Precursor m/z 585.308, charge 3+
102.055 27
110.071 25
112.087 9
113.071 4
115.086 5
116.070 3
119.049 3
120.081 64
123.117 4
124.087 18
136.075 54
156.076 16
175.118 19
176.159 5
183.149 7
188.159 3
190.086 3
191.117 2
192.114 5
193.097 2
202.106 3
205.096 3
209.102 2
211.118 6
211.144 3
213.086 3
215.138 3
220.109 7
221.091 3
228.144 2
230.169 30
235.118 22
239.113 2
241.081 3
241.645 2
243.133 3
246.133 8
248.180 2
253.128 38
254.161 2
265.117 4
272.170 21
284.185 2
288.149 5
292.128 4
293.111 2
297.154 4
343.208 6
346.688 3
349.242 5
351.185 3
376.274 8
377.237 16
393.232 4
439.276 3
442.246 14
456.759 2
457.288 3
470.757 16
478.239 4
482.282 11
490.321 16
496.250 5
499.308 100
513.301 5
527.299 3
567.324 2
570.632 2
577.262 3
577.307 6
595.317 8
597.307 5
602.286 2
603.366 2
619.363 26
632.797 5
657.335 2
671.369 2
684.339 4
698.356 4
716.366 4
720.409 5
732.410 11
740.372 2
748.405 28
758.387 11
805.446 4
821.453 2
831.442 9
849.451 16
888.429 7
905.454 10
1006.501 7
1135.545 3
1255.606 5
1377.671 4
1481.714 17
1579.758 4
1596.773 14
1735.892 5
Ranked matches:
* [TMT6plex]-FIEETFGSDARPR 0.99
Elemental formula: C75[13C]4H121N20[15N]O24
Calculated mass: 1752.8998 Da
Explained intensity: 52%
Cleavages seen: 10 of 12
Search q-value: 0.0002
From protein: Alpha-mannosidase (NEMVEDRAFT_v1g244860, A7SFA1)
Organism: Nematostella vectensis
Ion assignments: 102.055 E immonium | 112.087 R-NH3 immonium | 120.081 F immonium | 175.118 y1 | 205.096 internal FG | 215.138 internal IE-CO | 228.144 internal AR | 230.169 intact tag | 241.645 y4-NH3++ | 243.133 internal IE | 254.161 y2-H2O | 272.170 y2 | 292.128 internal FGS | 349.242 a1 | 351.185 y6++ | 377.237 b1 | 482.282 y4-NH3 | 490.321 b2 | 499.308 y4 | 597.307 y5-NH3 | 619.363 b3 | 632.797 y11++ | 684.339 y6-NH3 | 720.409 a4 | 740.372 y7-H2O | 748.405 b4 | 758.387 y7 | 821.453 a5 | 831.442 b5-H2O | 849.451 b5 | 888.429 y8-NH3 | 905.454 y8 | 1006.501 y9 | 1135.545 y10 | 1255.606 b9 | 1377.671 y12

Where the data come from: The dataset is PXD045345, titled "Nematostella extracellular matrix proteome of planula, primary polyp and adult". Organism(s): Nematostella vectensis. Protease for the digest: trypsin. Source instrument: Q Exactive.